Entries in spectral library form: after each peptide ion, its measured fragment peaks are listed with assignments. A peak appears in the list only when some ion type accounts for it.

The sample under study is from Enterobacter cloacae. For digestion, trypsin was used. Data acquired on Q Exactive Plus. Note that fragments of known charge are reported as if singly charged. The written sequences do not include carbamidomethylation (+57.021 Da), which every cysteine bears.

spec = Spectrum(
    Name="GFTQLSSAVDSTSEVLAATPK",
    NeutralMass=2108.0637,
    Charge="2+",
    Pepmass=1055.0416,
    x=[177.103, 205.098, 212.103, 230.114, 242.151, 244.166, 288.137, 306.145, 343.199, 345.213, 398.242, 416.195, 416.251, 434.205, 487.291, 519.297, 529.281, 530.265, 547.289, 600.373, 616.306, 634.326, 699.447, 721.349, 774.379, 792.389, 874.427, 891.454, 915.512, 1016.566, 1103.599, 1218.622, 1317.694, 1388.727, 1475.761, 1544.776, 1562.794, 1675.873],
    RelativeIntensity=[10, 12, 5, 31, 5, 19, 9, 12, 6, 16, 6, 21, 7, 8, 14, 7, 6, 9, 9, 13, 15, 5, 5, 6, 9, 7, 7, 5, 9, 6, 24, 71, 55, 35, 44, 12, 100, 21],
    ann=["a2", "b2", "internal TQ-18", "internal TQ", "internal QL", "y2", "b3-18", "b3", "internal TQL", "y3", "y4-18", "b4-18", "y4", "b4", "y5", "a5", "b5-18", "b5-17", "b5", "y6", "b6-18", "b6", "y7", "b7", "b8-18", "b8", "b9-17", "b9", "y9", "y10", "y11", "y12", "y13", "y14", "y15", "y16-18", "y16", "y17"]
)
Reliability: 0.99